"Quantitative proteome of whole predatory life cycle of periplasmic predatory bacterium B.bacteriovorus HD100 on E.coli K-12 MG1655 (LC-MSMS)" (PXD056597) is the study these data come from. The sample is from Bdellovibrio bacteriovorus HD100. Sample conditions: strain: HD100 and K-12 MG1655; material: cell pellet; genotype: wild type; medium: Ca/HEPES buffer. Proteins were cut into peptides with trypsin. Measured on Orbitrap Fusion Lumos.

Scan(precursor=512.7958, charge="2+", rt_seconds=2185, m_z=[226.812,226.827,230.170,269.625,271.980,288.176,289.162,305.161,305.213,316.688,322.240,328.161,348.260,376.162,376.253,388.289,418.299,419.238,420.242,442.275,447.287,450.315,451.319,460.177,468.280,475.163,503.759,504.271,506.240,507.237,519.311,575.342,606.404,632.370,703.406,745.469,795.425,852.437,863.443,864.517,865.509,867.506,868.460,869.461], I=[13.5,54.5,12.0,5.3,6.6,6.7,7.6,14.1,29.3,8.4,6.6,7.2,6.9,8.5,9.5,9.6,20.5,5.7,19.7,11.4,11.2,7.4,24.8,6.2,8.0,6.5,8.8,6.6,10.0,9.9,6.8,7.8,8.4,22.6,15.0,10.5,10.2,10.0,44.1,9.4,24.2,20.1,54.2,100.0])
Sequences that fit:
1) (+304.21)-AAQGAFR, 90%
Chemical formula: C39[13C]7H74N12[15N]2O12
Monoisotopic mass: 1023.5786 Da
Explained intensity: 16%
Bond coverage: 5 of 6
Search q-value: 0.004
Taxon: Bdellovibrio bacteriovorus
Measured neutral mass: 1023.577 Da
Order not shown by the fragments: F6-R7
Annotated peaks:
y2-NH3: 305.161
tag ion: 305.213
a1: 348.260
b1: 376.253
b2: 447.287
b3: 575.342
b4: 632.370
b5: 703.406